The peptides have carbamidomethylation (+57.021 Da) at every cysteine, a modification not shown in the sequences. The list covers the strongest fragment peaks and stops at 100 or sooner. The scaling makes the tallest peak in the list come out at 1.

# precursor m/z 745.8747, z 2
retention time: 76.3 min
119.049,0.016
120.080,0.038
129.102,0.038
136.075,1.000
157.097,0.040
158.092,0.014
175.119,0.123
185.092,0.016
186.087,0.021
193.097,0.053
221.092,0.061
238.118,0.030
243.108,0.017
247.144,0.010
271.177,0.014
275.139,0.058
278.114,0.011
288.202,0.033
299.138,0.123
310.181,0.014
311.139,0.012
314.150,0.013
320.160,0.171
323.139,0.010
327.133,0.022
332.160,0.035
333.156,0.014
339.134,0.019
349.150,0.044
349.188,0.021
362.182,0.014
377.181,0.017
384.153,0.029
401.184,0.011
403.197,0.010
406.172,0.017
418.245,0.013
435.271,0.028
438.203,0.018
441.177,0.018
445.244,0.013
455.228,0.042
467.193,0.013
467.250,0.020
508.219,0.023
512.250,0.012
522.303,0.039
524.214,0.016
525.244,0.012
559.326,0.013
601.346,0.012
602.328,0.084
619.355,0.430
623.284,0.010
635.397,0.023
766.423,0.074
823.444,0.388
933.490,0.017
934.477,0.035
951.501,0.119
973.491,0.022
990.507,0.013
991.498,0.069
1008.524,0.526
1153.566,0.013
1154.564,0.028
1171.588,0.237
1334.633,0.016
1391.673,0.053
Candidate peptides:
1) VGYYGQGFPSFLR - 99%
PTMs: none; Chemical formula: C72H99N17O18; Calculated monoisotopic mass: 1489.7354 Da; Cleavages seen: 12 of 12; Precursor neutral mass: 1489.735 Da; Residues whose order the peaks leave open: none
Fragment annotation:
120.080  Imm-F
129.102  a2
136.075  Imm-Y
157.097  b2
158.092  y1-NH3
175.119  y1
185.092  internal-PS
186.087  internal-GQ
193.097  internal-GY-CO
221.092  internal-GY
243.108  internal-GQG
271.177  y2-NH3
288.202  y2
299.138  internal-YY-CO
314.150  internal-FPS-H2O
320.160  b3
327.133  internal-YY
332.160  internal-FPS
333.156  internal-QGF
349.150  internal-YGQ
384.153  internal-GYY
406.172  internal-YGQG
418.245  y3-NH3
435.271  y3
441.177  internal-GYYG
445.244  internal-PSFL
467.250  y8-H2O 2+
522.303  y4
601.346  y5-H2O
602.328  y5-NH3
619.355  y5
766.423  y6
823.444  y7
933.490  y8-H2O
934.477  y8-NH3
951.501  y8
990.507  y9-H2O
991.498  y9-NH3
1008.524  y9
1153.566  y10-H2O
1154.564  y10-NH3
1171.588  y10
1391.673  y12

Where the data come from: The sample was obtained from Homo sapiens. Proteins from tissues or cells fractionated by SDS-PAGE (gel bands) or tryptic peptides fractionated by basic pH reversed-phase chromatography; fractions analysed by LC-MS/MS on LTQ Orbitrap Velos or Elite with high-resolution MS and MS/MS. Recorded for this sample: clinical group: histologically normal; time: adult; material: B cells; extract: basic reversed-phase peptide fractionation; method: basic reversed-phase fractionation, LTQ Orbitrap Elite; fraction: 05. Fragmentation method: HCD.